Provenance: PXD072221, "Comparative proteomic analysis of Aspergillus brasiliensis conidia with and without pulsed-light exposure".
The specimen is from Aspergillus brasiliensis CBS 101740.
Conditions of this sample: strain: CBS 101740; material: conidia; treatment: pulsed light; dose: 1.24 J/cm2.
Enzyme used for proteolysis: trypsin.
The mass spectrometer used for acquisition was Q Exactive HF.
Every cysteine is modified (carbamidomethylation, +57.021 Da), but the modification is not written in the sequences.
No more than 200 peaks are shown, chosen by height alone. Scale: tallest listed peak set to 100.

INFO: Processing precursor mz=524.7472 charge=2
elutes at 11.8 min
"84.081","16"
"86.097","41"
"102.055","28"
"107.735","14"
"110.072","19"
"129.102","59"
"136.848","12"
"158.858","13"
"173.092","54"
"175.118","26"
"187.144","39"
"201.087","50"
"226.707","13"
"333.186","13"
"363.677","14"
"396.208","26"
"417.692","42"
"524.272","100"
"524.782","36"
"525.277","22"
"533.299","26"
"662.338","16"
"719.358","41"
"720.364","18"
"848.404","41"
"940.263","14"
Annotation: y3 at 333.186; y5 at 533.299; y6 at 662.338; y7 at 719.358; y8 at 848.404; b2 at 201.087; a2 at 173.092; Imm-L/I at 86.097; Imm-E at 102.055; y7 13C at 720.364
Top candidate: AEEGESLSRA
Confidence: very high
Mods: none | Formula: C41H69N13O19 | Calculated mass: 1047.4833 Da | Explained intensity: 41% | Bond coverage: 5 of 9 | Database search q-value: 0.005 | Protein match: Argininosuccinate synthase (ASPBRDRAFT_46323, A0A1L9UBH9) | Protein positions: 408-417 | Taxon: Aspergillus brasiliensis | Observed mass: 1047.480 Da